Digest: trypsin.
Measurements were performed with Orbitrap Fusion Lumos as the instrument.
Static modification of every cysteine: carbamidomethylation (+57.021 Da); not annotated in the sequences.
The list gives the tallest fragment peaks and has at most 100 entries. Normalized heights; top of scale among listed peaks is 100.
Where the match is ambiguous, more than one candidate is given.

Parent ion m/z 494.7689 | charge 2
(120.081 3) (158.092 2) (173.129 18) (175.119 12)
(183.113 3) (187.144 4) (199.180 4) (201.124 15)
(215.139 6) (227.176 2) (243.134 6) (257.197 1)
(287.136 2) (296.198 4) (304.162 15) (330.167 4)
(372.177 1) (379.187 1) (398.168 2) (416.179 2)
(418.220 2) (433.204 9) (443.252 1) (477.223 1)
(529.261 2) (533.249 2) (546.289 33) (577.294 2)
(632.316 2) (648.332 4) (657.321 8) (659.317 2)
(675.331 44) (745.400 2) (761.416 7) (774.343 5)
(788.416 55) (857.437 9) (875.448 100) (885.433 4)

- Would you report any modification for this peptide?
  No, nothing to report.

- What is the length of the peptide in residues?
  A total of 8 residues.

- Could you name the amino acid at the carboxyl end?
  R (arginine).

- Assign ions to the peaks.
  175.119 = y1 +R, 304.162 = y2 +E, 546.289 = y4 +EL, 675.331 = y5 +E, 788.416 = y6 +L, 875.448 = y7 +S, 201.124 = b2 +IS, 443.252 = b4 +LE, 158.092 = y1-NH3, 287.136 = y2-NH3, 529.261 = y4-NH3, 657.321 = y5-H2O, 857.437 = y7-H2O, 183.113 = b2-H2O, 296.198 = b3-H2O, 173.129 = a2, 215.139 = internal-LE-CO, 243.134 = internal-LE, 330.167 = internal-SLE, 372.177 = internal-LEE

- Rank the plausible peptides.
  ISLEELER
Assignment confidence: 0.90
Lower-ranked matches: ISLELEER [0.05]